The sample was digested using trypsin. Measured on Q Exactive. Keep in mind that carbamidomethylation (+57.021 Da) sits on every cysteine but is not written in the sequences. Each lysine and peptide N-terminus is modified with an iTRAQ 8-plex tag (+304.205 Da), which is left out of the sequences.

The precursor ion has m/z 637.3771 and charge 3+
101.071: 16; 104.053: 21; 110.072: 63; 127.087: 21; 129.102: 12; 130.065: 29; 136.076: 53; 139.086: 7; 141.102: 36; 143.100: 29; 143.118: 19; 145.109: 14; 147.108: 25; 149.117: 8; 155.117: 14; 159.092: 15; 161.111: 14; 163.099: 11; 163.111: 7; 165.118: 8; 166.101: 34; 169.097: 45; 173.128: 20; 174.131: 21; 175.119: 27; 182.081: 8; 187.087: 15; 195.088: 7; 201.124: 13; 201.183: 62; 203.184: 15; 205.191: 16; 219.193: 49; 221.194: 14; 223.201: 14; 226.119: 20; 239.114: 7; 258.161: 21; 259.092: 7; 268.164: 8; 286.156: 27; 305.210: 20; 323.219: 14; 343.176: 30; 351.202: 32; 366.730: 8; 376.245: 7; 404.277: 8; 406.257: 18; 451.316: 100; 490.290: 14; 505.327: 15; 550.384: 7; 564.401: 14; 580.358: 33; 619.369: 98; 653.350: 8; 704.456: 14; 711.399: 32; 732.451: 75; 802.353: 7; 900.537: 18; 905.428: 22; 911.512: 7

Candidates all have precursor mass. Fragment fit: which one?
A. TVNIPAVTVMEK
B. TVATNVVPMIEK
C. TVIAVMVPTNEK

The answer is A.

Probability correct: 99%
Fragment ions:
| m/z | ion |
|---|---|
| 451.316 | y1 |
| 580.358 | y2 |
| 711.399 | y3 |
| 911.512 | y5 |
| 406.257 | b1 |
| 505.327 | b2 |
| 619.369 | b3 |
| 732.451 | b4 |
| 900.537 | b6 |
| 704.456 | a4 |
| 268.164 | int(PAV) |
| 104.053 | immonium M |
| 305.210 | tag ion |